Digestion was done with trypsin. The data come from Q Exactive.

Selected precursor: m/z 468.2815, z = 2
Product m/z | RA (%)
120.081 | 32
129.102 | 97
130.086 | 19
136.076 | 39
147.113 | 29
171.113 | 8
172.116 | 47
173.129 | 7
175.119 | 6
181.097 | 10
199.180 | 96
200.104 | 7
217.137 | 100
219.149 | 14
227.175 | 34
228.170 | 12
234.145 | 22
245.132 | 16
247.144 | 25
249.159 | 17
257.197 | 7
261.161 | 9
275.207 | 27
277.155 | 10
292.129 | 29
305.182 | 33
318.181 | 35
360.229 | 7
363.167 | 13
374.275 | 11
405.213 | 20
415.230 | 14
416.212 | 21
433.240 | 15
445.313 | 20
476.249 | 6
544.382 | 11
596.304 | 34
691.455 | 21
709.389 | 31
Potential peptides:
#1 LLIYQASK (very strong, 99%)
Modified residues: none; Formula: C44H74N10O12; Calculated monoisotopic mass: 934.5488 Da; Error: -0.3 ppm; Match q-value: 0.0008; Order not fixed by the main ion series: none
Assignments:
147.113	y1
234.145	y2
305.182	y3
433.240	y4
596.304	y5
709.389	y6
227.175	b2
129.102	y1-H2O
130.086	y1-NH3
415.230	y4-H2O
416.212	y4-NH3
199.180	a2
363.167	internal YQA
405.213	internal IYQ
476.249	internal IYQA
136.076	imm Y
Likely interfering peptide: MLFVAVKK (2+, m/z 468.29): b2 245.132, y2 275.207, y3 374.275, y4 445.313, y5 544.382, y6 691.455